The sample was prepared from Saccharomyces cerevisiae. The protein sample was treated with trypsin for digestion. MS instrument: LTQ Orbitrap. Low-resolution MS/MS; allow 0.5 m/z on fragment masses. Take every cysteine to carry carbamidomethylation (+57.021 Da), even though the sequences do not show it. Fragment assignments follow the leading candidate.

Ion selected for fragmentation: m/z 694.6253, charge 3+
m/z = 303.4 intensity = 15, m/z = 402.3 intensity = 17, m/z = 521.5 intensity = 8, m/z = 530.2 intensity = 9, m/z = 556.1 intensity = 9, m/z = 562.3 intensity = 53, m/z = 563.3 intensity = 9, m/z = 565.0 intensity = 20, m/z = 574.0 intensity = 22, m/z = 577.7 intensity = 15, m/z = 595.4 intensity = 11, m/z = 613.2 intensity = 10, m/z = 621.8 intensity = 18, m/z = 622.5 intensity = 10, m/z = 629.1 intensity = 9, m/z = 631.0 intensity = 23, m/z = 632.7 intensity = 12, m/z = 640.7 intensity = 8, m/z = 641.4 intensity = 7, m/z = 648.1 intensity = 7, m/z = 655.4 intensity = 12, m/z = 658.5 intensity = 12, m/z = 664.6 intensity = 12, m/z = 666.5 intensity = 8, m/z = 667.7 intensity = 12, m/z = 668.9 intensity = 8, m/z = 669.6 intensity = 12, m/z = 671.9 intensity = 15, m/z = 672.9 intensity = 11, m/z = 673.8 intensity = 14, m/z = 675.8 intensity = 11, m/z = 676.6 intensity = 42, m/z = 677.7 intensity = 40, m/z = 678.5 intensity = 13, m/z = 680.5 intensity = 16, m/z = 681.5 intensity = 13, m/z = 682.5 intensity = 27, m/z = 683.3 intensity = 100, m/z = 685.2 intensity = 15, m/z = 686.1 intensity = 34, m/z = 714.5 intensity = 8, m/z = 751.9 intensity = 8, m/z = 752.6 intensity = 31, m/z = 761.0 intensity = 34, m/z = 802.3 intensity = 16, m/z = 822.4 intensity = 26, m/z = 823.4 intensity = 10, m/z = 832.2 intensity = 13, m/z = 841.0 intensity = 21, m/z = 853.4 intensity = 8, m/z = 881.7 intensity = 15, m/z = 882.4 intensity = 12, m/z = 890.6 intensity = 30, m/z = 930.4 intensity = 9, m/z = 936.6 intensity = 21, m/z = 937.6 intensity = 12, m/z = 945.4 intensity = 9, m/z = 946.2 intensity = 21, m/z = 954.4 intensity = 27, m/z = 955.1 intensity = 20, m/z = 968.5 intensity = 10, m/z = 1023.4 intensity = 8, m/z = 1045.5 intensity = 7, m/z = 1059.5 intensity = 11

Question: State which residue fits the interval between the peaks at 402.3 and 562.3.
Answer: The interval measures 160.0 and matches cysteine (C) with carbamidomethylation, residue mass 160.0.

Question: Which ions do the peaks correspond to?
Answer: y2 303.4 | y3 402.3 | b9-H2O++ 521.5 | b9++ 530.2 | y4 562.3 | y4 iso1 563.3 | b10++ 574.0 | b11++ 631.0 | b6 655.4 | y11++ 714.5 | b13-H2O++ 751.9 | b13++ 761.0 | b7 802.3 | y6 822.4 | y6 iso1 823.4 | b14++ 841.0 | b15++ 890.6 | b8 930.4 | b16++ 954.4 | y8 1023.4 | b9 1059.5

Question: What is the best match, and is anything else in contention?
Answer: {"SGNCHVFQESNEMCVQR": "secure, 99%"}

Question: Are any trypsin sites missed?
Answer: None present.